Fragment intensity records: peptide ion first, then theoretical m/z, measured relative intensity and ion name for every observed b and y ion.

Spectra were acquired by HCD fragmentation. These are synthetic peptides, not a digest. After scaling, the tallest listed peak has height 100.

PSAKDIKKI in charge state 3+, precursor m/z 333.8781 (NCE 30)
132.102 20 y1
185.092 27 b2
192.616 7 b4++
250.129 18 b5++
251.192 74 y4++
256.129 10 b3
260.197 81 y2
372.753 19 y6++
388.292 100 y3
408.271 21 y7++
434.766 11 b8++
451.787 49 y8++
499.251 25 b5
501.376 14 y4
612.335 5 b6
616.403 21 y5
744.498 17 y6

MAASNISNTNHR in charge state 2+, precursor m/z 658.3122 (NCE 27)
175.119 6 y1
203.085 25 b2
274.122 25 b3
521.755 25 y9++
557.273 56 y10++
588.281 12 b6
592.792 25 y11++
641.311 19 y5
728.343 100 y6
841.427 38 y7
955.470 31 y8
1042.502 31 y9
1113.540 25 y10

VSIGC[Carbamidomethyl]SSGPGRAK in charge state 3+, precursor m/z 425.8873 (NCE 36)
147.113 9 y1
187.108 24 b2
218.150 5 y2
264.666 12 y5++
293.177 9 y6++
336.693 6 y7++
374.251 5 y3
380.209 8 y8++
431.272 11 y4
460.224 14 y9++
488.735 28 y10++
528.325 57 y5
545.277 8 y11++
585.347 74 y6
588.793 6 y12++
672.379 75 y7
759.411 100 y8
919.441 17 y9
976.463 87 y10

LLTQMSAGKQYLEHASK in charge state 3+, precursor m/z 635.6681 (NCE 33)
147.113 48 y1
227.175 61 b2
234.145 23 y2
305.182 32 y3
442.241 32 y4
571.283 32 y5
580.807 16 y10++
587.322 39 b5
616.325 6 y11++
659.841 42 y12++
684.367 29 y6
725.361 65 y13++
789.391 26 y14++
839.914 100 y15++
847.431 39 y7
896.457 29 y16++
975.489 32 y8
1160.606 23 y10
1231.643 6 y11
1318.675 16 y12
1449.715 13 y13

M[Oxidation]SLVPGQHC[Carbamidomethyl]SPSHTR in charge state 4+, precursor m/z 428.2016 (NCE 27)
175.119 2 y1
207.116 2 y3++
235.075 4 b2
276.167 4 y2
299.159 4 y5++
327.815 3 y8+++
348.159 3 b3
389.509 2 y10+++
413.226 3 y3
421.860 100 y11+++
422.690 4 y7++
447.227 2 b4
454.883 9 y12+++
491.220 9 y8++
500.258 2 y4
555.249 2 y9++
583.760 10 y10++
597.310 9 y5
632.286 65 y11++
681.820 5 y12++
684.342 4 y6
844.373 4 y7
981.432 1 y8

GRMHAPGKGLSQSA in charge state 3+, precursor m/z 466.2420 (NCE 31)
177.087 61 y2
214.130 4 b2
241.618 71 b4++
277.137 65 b5++
305.146 2 y3
325.663 4 b6++
345.170 5 b3
354.174 2 b7++
418.221 7 b8++
422.730 32 y9++
446.732 10 b9++
482.229 86 b4
503.274 14 b10++
546.790 19 b11++
553.266 100 b5
610.819 25 b12++
654.336 7 b13++
690.378 2 y7
707.341 3 b7
747.400 6 y8
844.452 29 y9

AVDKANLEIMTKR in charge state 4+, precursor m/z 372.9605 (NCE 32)
171.113 13 b2
175.119 46 y1
202.634 3 y3++
268.155 14 y4++
303.214 12 y2
324.697 17 y5++
389.218 4 y6++
401.901 8 y10+++
404.262 68 y3
414.235 2 b4
440.243 12 y11+++
445.760 8 y7++
473.266 3 y12+++
485.272 2 b5
502.781 7 y8++
535.302 100 y4
538.300 18 y9++
543.287 4 b10++
599.315 2 b6
602.348 8 y10++
648.386 59 y5
659.861 8 y11++
777.429 24 y6
890.513 6 y7
1004.556 4 y8
1075.593 4 y9